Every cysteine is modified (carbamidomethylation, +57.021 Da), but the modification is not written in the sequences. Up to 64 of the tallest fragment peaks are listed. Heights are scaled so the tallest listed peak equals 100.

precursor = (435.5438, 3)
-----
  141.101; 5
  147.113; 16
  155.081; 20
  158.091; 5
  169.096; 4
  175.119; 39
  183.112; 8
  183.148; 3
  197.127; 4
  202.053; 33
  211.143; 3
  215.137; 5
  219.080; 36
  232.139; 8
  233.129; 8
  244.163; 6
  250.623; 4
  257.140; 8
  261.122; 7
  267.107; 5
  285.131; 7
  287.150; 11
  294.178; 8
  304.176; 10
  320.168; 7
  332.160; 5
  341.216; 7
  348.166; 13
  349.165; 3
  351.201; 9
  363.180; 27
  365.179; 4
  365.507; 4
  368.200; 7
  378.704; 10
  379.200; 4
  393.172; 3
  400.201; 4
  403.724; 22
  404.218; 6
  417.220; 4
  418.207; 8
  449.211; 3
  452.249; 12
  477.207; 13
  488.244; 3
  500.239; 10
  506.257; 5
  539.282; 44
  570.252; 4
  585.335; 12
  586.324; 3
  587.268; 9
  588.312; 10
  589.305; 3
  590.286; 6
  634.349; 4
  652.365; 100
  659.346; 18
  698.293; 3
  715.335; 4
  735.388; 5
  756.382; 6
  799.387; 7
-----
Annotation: y1 (175.119); y2 (232.139); y3 (363.180); y4 (500.239); y4(2+) (250.623); y5 (587.268); y6 (715.335); y9(3+) (365.507); b3 (348.166); b4 (477.207); b5 (590.286); y1-NH3 (158.091); y5-NH3 (570.252); y5-H2O(2+) (285.131); y6-NH3 (698.293); y6-H2O(2+) (349.165); a2 (183.112); a3 (320.168); a4 (449.211)
Proposed sequence: [-17.0265]-QVHEIQSHMGR
Confidence: 99%
PTMs: cyclisation to pyroglutamate on the N-terminus | Formula: C54H85N19O17S | Precursor error: +0.3 ppm | Bond coverage: 9 of 10 | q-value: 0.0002 | Protein: Golgi SNAP receptor complex member 2 (Gosr2, O35165) | Residues: 11-21 | Observed mass: 1303.610 Da
Further peaks fit a co-eluting peptide: AM[+15.9949]LSTGFK (2+, m/z 435.72): y1 (147.113); b2 (219.080); y2 (294.178); y3 (351.201); y4 (452.249); y5 (539.282); y6 (652.365)

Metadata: The analysed material came from Rattus norvegicus. Sample conditions: strain: Sprague-Dawley; material: liver; treatment: none (standard diet alone); dose: 0 mg/kg body weight; medium: standard diet; time: 12 weeks. The proteins underwent trypsin digestion. How were the spectra acquired? On Q Exactive, using HCD.